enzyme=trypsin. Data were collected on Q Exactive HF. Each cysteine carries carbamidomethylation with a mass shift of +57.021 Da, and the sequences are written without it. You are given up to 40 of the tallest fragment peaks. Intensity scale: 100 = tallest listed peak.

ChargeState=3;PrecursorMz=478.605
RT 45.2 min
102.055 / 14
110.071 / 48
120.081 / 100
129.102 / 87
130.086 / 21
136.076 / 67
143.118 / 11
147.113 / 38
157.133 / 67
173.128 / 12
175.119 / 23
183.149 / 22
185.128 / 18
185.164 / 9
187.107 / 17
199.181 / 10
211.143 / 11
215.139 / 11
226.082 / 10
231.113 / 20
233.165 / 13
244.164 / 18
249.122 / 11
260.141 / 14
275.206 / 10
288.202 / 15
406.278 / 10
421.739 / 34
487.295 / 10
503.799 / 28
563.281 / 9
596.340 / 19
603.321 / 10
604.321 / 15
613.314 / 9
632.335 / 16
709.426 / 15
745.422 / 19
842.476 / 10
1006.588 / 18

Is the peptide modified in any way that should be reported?
None to report.

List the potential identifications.
  ALENPSLLSAYKK	confident, 99%

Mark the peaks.
immonium E	102.055
y1-H2O	129.102
y1-NH3	130.086
immonium Y	136.076
y1	147.113
a2	157.133
b2	185.128
y2	275.206
y9 2+	503.799
y5	596.340
y6	709.426
y9	1006.588

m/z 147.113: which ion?
m/z 147.113 = y1; the last residue (K), charge 1+.

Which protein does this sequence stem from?
Glutamate-rich WD repeat-containing protein 1 (100117224, A0A7M7QG19), residues 195 to 207.

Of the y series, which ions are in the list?
y1, y2, y5, y6 and y9.

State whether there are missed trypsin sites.
Cleavage was missed after K12, for a total of 1.